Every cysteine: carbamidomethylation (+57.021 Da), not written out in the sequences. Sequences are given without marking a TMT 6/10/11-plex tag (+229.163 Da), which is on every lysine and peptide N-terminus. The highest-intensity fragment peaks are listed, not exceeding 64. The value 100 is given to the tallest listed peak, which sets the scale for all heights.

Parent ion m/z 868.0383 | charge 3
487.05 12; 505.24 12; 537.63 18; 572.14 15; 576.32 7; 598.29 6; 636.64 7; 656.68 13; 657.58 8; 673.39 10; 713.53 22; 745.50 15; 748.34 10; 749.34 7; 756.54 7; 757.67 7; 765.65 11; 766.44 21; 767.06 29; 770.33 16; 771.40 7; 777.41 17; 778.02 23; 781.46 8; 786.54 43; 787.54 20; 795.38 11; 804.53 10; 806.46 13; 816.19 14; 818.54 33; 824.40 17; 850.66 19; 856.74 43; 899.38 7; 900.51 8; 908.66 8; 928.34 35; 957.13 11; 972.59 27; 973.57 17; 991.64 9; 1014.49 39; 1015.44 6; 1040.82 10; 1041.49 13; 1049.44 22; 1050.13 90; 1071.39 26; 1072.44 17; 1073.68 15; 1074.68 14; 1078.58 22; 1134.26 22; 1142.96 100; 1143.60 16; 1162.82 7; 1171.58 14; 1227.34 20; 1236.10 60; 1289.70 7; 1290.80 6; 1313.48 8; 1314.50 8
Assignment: DNLTLWTSENQGDEGDAGEGEN with a sodium ion in place of a proton (+21.982 Da); the site is not settled
Reliability: 0.90
Alternatives: none close
Precursor neutral mass: 2601.093 Da
Fragment assignments:
505.24  y5
576.32  y6
673.39  b4
757.67  b11-H2O²⁺
766.44  b11²⁺
770.33  y8
771.40  y8 iso1
786.54  b5
787.54  b5 iso1
899.38  y9
972.59  b6
973.57  b6 iso1
1014.49  y10
1015.44  y10 iso1
1049.44  b17²⁺
1071.39  y11
1072.44  y11 iso1
1142.96  b19²⁺
1289.70  b9
1290.80  b9 iso1
1313.48  y13
1314.50  y13 iso1

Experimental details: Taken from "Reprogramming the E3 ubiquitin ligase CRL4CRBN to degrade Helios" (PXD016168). Sample source (organism): Homo sapiens. Proteolysis was carried out with trypsin. The spectra come from Orbitrap Fusion Lumos, and fragmentation was by CID. MS2 resolution: low (0.5 m/z tolerance).